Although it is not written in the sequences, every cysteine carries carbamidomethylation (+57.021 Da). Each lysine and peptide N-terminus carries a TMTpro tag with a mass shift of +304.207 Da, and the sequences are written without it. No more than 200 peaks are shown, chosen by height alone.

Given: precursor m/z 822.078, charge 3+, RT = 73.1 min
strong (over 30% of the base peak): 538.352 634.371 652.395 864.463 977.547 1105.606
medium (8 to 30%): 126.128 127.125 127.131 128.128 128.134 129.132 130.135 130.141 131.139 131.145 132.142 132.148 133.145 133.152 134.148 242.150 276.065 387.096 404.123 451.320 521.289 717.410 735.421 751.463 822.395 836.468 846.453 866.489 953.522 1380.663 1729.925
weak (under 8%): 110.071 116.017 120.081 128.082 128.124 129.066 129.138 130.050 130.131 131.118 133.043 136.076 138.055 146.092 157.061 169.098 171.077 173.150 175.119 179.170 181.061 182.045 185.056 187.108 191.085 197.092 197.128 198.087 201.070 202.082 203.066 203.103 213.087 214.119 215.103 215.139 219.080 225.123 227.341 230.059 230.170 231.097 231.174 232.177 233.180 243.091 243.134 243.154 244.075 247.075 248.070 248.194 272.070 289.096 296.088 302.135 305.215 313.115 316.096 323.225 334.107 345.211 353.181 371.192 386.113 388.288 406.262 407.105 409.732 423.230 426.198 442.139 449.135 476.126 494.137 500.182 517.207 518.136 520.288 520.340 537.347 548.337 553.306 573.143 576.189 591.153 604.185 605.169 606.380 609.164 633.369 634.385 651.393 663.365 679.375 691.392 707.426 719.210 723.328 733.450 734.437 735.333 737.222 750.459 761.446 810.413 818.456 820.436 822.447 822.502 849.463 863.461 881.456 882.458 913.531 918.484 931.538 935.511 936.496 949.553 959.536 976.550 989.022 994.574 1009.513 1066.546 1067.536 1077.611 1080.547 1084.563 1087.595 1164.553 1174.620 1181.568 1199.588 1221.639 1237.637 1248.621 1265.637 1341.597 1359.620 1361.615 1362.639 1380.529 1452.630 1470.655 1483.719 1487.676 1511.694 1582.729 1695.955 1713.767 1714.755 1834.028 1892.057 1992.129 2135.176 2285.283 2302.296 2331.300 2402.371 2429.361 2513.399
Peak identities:
451.320: y_1+ +K
538.352: y_2+ +S
652.395: y_3+ +N
751.463: y_4+ +V
866.489: y_5+ +D
953.522: y_6+ +S
1084.563: y_7+ +M
1199.588: y_8+ +D
1359.620: y_9+ +C
1487.676: y_10+ +Q
406.262: b_1+ +T
521.289: b_2+ +D
634.371: b_3+ +L
735.421: b_4+ +T
864.463: b_5+ +E
977.547: b_6+ +I
1105.606: b_7+ +Q
1265.637: b_8+ +C
1380.663: b_9+ +D
1511.694: b_10+ +M
1713.767: b_12+ +SD
520.340: y_2-H2O+
634.385: y_3-H2O+
733.450: y_4-H2O+
734.437: y_4-NH3+
849.463: y_5-NH3+
935.511: y_6-H2O+
936.496: y_6-NH3+
1066.546: y_7-H2O+
1067.536: y_7-NH3+
1470.655: y_10-NH3+
735.333: y_10-H2O++
717.410: b_4-H2O+
846.453: b_5-H2O+
959.536: b_6-H2O+
1087.595: b_7-H2O+
1248.621: b_8-NH3+
606.380: a_3+
707.426: a_4+
836.468: a_5+
949.553: a_6+
1077.611: a_7+
1237.637: a_8+
1483.719: a_10+
185.056: int SD-H2O
187.108: int DV-CO
191.085: int MS-CO
197.128: int LT-H2O
201.070: int MS-H2O
202.082: int NS
203.066: int SD
203.103: int TE-CO
213.087: int TE-H2O
214.119: int VN
215.103: int DV
215.139: int LT
219.080: int MS
225.123: int EI-H2O
231.097: int TE
242.150: int IQ
243.134: int EI
247.075: int DM
248.070: int CD-CO
276.065: int CD
289.096: int QC
302.135: int SDV
316.096: int DMS-H2O
334.107: int DMS
353.181: int EIQ-H2O
371.192: int EIQ
404.123: int QCD
407.105: int CDM
449.135: int DMSD
494.137: int CDMS
517.207: int IQCD
133.043: imm C(cam)
305.215: cleaved tag
126.128: reporter
127.125: reporter
127.131: reporter
128.124: reporter
128.128: reporter
128.134: reporter
129.132: reporter
129.138: reporter
130.131: reporter
130.135: reporter
130.141: reporter
131.139: reporter
131.145: reporter
132.142: reporter
132.148: reporter
133.145: reporter
133.152: reporter
134.148: reporter
243.154: int IQ 13C
Assignment: TDLTEIQCDMSDVNSK [confident, 99%]
Modifications: only the fixed ones; Formula: C89[13C]14H172N22[15N]4O38S2; Calculated mass: 2463.2118 Da; Intensity explained: 82%; Bond coverage: 15 of 15; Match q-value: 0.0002; Organism: Rattus norvegicus; Neutral mass: 2463.212 Da; Stretches of unproven order: none

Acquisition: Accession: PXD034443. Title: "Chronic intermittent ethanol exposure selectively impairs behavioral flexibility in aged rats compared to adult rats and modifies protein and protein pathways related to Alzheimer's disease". Organism: Rattus norvegicus. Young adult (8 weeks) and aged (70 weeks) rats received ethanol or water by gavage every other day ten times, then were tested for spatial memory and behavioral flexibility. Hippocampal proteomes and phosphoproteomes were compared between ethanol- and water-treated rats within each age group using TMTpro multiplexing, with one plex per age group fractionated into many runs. Sample conditions: material: hippocampus; time: young adult (8 weeks old at start); tmt mix: ethanol gavage and water gavage rats; fraction: 16. Proteolysis was carried out with trypsin. These spectra were measured on Q Exactive HF.